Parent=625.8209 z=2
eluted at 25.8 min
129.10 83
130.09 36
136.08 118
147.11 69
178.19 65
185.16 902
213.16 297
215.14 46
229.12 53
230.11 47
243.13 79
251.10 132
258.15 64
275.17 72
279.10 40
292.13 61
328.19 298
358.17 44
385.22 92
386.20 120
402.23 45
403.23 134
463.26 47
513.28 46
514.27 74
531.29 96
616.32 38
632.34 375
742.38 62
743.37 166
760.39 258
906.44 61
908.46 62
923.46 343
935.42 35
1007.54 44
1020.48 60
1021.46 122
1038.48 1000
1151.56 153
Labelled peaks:
147.11 → y1 +K
275.17 → y2 +Q
403.23 → y3 +Q
531.29 → y4 +Q
632.34 → y5 +T
760.39 → y6 +Q
923.46 → y7 +Y
1038.48 → y8 +D
1151.56 → y9 +L
213.16 → b2 +VL
328.19 → b3 +D
129.10 → y1-H2O
130.09 → y1-NH3
258.15 → y2-NH3
385.22 → y3-H2O
386.20 → y3-NH3
513.28 → y4-H2O
514.27 → y4-NH3
742.38 → y6-H2O
743.37 → y6-NH3
1020.48 → y8-H2O
1021.46 → y8-NH3
185.16 → a2
229.12 → int. LD
230.11 → int. QT
251.10 → int. DY-CO
279.10 → int. DY
292.13 → int. YQ
358.17 → int. QTQ
136.08 → imm Y
Ranked matches:
1) VLDYQTQQQK (almost certain, 99%)
Molecular formula: C54H87N15O19; Precursor error: -2.4 ppm; Matched intensity: 91%; Protein match: Peroxisomal acyl-coenzyme A oxidase 2 (ACOX2, Q99424); Position in protein: 337-346; Order not fixed by the main ion series: none

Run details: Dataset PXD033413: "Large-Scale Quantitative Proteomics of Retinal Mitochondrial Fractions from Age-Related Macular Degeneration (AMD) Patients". Species of origin: Homo sapiens. Sample conditions: material: retinal pigment epithelium, organelle-enriched fraction; clinical group: no AMD (Minnesota Grading System stage 1). Proteins were digested with trypsin. Instrument | Orbitrap Fusion Lumos.